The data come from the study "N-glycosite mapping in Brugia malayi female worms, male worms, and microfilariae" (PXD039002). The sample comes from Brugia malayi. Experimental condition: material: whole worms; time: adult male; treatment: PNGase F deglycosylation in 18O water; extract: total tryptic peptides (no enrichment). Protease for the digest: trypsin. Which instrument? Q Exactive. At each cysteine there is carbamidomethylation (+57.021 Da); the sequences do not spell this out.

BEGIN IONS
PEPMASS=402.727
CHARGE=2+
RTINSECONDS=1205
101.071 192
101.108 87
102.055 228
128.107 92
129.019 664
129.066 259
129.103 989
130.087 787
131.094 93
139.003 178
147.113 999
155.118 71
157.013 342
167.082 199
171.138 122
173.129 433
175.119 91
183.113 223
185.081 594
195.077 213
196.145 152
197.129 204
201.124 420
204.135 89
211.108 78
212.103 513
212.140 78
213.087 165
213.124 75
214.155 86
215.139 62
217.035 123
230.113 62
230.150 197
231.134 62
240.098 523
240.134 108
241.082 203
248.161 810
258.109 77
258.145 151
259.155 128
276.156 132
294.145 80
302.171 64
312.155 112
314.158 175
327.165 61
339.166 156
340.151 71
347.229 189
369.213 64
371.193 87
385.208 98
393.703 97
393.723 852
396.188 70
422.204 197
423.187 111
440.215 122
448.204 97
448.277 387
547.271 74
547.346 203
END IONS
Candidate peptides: {"QEVTVTK": 0.99}
Formula: C34H61N9O13
Matched intensity: 57%
Bonds covered: 5 of 6
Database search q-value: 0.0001
Protein match: Bm6544 (Bm6544, A0A0I9N4S2)
Observed mass: 803.439 Da
Order not shown by the fragments: Q1-E2
Fragment assignments: 101.071 [a1], 101.108 [K immonium], 102.055 [E immonium], 129.103 [y1-H2O], 130.087 [y1-NH3], 147.113 [y1], 173.129 [int(VT-CO)], 183.113 [int(VT-H2O)], 201.124 [int(VT)], 230.113 [a2], 230.150 [y2-H2O], 231.134 [y2-NH3], 240.098 [b2-H2O], 241.082 [b2-NH3], 248.161 [y2], 258.109 [b2], 302.171 [int(TVT)], 339.166 [b3-H2O], 340.151 [b3-NH3], 347.229 [y3], 393.723 [prec-H2O(2+)], 440.215 [b4-H2O], 448.277 [y4], 547.346 [y5]